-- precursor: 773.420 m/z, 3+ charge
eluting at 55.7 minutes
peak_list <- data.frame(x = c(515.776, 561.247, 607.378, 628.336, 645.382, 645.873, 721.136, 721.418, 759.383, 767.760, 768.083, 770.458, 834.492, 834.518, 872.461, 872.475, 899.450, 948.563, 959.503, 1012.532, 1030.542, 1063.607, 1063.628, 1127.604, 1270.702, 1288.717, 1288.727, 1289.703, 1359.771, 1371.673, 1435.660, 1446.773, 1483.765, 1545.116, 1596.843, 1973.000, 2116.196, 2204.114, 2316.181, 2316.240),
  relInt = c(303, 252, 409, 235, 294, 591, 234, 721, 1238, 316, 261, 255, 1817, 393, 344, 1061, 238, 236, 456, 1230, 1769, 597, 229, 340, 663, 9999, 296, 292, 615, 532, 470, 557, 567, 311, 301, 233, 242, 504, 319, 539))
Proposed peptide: SDTEKVVISAPQDIIN(deam)YVVVK (confidence 55%); else SDTEKVVISAPQ(deam)DIINYVVVK (confidence 15%)
Localization is not certain.
Neutral mass: 2317.238 Da
Fragment assignments, assuming the first: 1288.717 (y11); 1030.542 (b10); 759.383 (b7); 1012.532 (b10-H2O); 872.475 (b8); 1270.702 (y11-H2O); 1359.771 (y12); 1063.607 (y9); 1483.765 (b14); 1446.773 (y13); 959.503 (b9); 607.378 (y5); 1127.604 (b11); 767.760 (parent-NH3+++); 515.776 (b10++); 1596.843 (b15); 561.247 (b5); 2116.196 (y19); 948.563 (y8); 628.336 (b12++)

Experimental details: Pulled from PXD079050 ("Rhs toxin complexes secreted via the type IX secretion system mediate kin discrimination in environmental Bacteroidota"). The origin of the sample is Chryseobacterium nematophagum. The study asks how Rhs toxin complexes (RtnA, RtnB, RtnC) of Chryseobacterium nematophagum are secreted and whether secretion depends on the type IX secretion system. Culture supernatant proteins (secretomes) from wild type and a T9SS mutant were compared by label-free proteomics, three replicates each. Conditions of this sample: material: culture supernatant (secreted proteins); genotype: wild type; time: overnight culture; extract: TCA precipitation. Proteolytic enzyme: trypsin. Run on timsTOF HT.